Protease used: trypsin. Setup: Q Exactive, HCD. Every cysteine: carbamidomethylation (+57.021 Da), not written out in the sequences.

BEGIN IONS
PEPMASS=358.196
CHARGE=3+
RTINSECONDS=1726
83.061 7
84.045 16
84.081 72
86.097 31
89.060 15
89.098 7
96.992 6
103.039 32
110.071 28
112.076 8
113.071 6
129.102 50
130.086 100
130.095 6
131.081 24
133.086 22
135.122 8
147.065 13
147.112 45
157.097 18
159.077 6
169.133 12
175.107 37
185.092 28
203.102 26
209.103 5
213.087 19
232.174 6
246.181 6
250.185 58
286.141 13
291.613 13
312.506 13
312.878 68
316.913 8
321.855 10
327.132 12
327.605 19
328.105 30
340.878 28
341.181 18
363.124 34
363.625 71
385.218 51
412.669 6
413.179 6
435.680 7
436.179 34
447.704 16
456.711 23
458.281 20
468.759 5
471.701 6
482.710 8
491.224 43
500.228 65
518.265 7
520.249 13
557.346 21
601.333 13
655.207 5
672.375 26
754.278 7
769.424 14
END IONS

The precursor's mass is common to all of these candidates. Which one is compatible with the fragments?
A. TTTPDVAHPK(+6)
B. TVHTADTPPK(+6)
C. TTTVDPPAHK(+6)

Option A: TTTPDVAHPK(+6). Matched b and y ions by option: 7 for A, 1 for B and 4 for C.

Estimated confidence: 99%
Annotation:
110.071 imm. H
135.122 y1-18
175.107 a2
185.092 b2-18
203.102 b2
232.174 y2-18
250.185 y2
286.141 b3-18
385.218 y7^2
458.281 y4
520.249 internal PDVAH
557.346 y5
672.375 y6
769.424 y7